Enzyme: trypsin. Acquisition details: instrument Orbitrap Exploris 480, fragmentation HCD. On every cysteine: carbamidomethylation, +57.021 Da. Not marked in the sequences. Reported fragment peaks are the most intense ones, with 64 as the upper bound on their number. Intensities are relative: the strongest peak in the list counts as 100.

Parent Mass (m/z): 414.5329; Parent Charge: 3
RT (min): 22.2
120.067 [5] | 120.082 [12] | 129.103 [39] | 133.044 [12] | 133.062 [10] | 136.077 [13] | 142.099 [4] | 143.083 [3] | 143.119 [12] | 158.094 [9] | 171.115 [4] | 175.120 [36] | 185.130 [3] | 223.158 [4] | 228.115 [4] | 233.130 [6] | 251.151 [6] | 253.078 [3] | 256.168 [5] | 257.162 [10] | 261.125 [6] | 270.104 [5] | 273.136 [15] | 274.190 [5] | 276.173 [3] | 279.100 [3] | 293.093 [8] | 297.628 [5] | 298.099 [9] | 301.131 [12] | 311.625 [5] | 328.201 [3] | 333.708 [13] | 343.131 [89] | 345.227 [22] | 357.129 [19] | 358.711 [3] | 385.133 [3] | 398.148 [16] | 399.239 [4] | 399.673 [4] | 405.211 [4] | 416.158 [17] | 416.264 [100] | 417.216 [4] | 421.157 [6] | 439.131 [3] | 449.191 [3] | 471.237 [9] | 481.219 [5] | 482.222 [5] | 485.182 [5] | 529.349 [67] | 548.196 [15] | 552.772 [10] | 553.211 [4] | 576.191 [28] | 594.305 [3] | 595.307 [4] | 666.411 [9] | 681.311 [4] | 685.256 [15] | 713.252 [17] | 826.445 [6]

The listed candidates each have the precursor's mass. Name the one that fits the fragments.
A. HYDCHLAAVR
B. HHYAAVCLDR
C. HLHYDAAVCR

Option A. Matches (b and y ions) = 16 for A, 2 for B and 3 for C.

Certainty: 99%
Peak assignments: C(cam) immonium (133.044); Y immonium (136.077); AA internal (143.083); AV-CO internal (143.119); y1-NH3 (158.094); AV internal (171.115); y1 (175.120); LA internal (185.130); HL-CO internal (223.158); HL internal (251.151); LAA internal (256.168); y2-NH3 (257.162); CH-CO internal (270.104); a2 (273.136); y2 (274.190); YD internal (279.100); CH internal (298.099); b2 (301.131); y3-NH3 (328.201); y6++ (333.708); y3 (345.227); b5++ (357.129); b3-H2O (398.148); y4-NH3 (399.239); y7-NH3++ (405.211); b3 (416.158); y4 (416.264); YDC internal (439.131); b7++ (449.191); y8++ (471.237); CHLA internal (482.222); y5 (529.349); a4 (548.196); y9++ (552.772); b4 (576.191); y6 (666.411); a5 (685.256); b5 (713.252); y7 (826.445)